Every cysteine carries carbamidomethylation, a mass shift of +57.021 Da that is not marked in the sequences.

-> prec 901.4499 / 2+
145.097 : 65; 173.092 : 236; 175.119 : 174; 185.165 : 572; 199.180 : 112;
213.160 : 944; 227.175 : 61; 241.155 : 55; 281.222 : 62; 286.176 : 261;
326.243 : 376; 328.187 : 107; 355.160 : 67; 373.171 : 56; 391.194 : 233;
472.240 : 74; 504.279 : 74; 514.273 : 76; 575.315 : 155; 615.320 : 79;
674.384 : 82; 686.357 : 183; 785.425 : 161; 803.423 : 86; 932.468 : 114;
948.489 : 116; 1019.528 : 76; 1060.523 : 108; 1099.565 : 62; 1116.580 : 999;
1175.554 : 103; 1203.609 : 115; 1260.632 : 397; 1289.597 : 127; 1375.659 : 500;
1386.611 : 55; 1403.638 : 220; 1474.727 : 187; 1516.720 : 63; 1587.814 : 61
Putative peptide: TALLNNDQEEVAISER, near certain
Modifications: none; Formula: C74H124N22O30; From protein: Lamin-C (LOC118270530, A0A2H1V9Y5); Position in protein: 563-578; Species: Spodoptera frugiperda; Measured neutral mass: 1800.885 Da; Peptide ends: one end was not made by the enzyme; Stretches of unproven order: T1-A2, S14-E15
Explained peaks:
145.097 : 65 "a2"; 173.092 : 236 "b2"; 175.119 : 174 "y1"; 185.165 : 572 "none"; 199.180 : 112 "none";
213.160 : 944 "none"; 227.175 : 61 "none"; 241.155 : 55 "none"; 281.222 : 62 "none"; 286.176 : 261 "b3";
326.243 : 376 "none"; 328.187 : 107 "none"; 355.160 : 67 "none"; 373.171 : 56 "none"; 391.194 : 233 "y3";
472.240 : 74 "none"; 504.279 : 74 "y4"; 514.273 : 76 "none"; 575.315 : 155 "y5"; 615.320 : 79 "none";
674.384 : 82 "y6"; 686.357 : 183 "none"; 785.425 : 161 "none"; 803.423 : 86 "y7"; 932.468 : 114 "y8";
948.489 : 116 "none"; 1019.528 : 76 "none"; 1060.523 : 108 "y9"; 1099.565 : 62 "none"; 1116.580 : 999 "none";
1175.554 : 103 "y10"; 1203.609 : 115 "none"; 1260.632 : 397 "none"; 1289.597 : 127 "y11"; 1375.659 : 500 "none";
1386.611 : 55 "y12-NH3"; 1403.638 : 220 "y12"; 1474.727 : 187 "none"; 1516.720 : 63 "y13"; 1587.814 : 61 "none"

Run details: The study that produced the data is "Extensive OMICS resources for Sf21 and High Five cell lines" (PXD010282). Species listed for the study: Spodoptera frugiperda and Trichoplusia ni. The sample: strain: Sf21; material: cells; extract: tryptic peptides, high pH reversed-phase prefractionated; method: MaxQuant Andromeda peak list, HCD FTMS. The protease here was trypsin. Peaks come from MaxQuant's processed lists, in which most multiply charged fragments are given as 1+.